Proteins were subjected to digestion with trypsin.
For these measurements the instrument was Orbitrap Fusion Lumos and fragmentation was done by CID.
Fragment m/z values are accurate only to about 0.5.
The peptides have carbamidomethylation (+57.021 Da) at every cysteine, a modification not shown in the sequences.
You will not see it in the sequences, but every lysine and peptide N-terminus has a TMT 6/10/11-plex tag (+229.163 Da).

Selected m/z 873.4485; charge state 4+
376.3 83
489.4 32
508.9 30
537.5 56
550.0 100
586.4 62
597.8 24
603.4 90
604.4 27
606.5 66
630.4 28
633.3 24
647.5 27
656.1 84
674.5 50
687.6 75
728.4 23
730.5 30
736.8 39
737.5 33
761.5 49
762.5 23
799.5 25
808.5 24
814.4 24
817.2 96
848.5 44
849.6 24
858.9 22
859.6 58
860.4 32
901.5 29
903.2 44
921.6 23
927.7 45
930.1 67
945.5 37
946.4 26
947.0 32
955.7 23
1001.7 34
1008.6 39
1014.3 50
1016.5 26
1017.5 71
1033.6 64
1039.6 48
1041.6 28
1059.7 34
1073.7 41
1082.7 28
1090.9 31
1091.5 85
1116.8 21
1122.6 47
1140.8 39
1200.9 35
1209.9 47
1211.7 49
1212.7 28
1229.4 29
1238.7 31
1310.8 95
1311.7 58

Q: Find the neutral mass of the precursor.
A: 3489.765 Da, the result of (m/z minus 1.00728) times 4.

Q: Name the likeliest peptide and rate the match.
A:
1. QLSQQLNGLVCESATCVNGEGPASSANLK	99%

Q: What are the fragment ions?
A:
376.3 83 y1
489.4 32 y2
508.9 30 y8 2+
537.5 56 y9 2+
550.0 100 ?
586.4 62 ?
597.8 24 ?
603.4 90 y3
604.4 27 y3 isotope
606.5 66 ?
630.4 28 y11 2+
633.3 24 ?
647.5 27 ?
656.1 84 ?
674.5 50 y4
687.6 75 y12 2+
728.4 23 ?
730.5 30 ?
736.8 39 ?
737.5 33 ?
761.5 49 y5
762.5 23 y5 isotope
799.5 25 ?
808.5 24 ?
814.4 24 b5
817.2 96 y14 2+
848.5 44 y6
849.6 24 y6 isotope
858.9 22 y15-NH3 2+ or y15-H2O 2+
859.6 58 ?
860.4 32 ?
901.5 29 y7-H2O
903.2 44 y16 2+
921.6 23 ?
927.7 45 b6
930.1 67 b15 2+
945.5 37 ?
946.4 26 ?
947.0 32 ?
955.7 23 ?
1001.7 34 ?
1008.6 39 ?
1014.3 50 ?
1016.5 26 y8
1017.5 71 ?
1033.6 64 ?
1039.6 48 ?
1041.6 28 b7
1059.7 34 b17 2+
1073.7 41 y9
1082.7 28 ?
1090.9 31 y19 2+
1091.5 85 ?
1116.8 21 b18 2+
1122.6 47 ?
1140.8 39 y20 2+
1200.9 35 ?
1209.9 47 b20 2+
1211.7 49 b9
1212.7 28 b9 isotope
1229.4 29 ?
1238.7 31 ?
1310.8 95 b10
1311.7 58 b10 isotope

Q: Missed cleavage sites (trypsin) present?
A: None present.

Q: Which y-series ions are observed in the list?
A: y1, y2, y3, y4, y5, y6, y8, y9, y11, y12, y14, y16, y19 and y20.

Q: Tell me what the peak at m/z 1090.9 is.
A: Assignment for m/z 1090.9: y19 2+, i.e. the last 19 residues (CESATCVNGEGPASSANLK), charge 2+.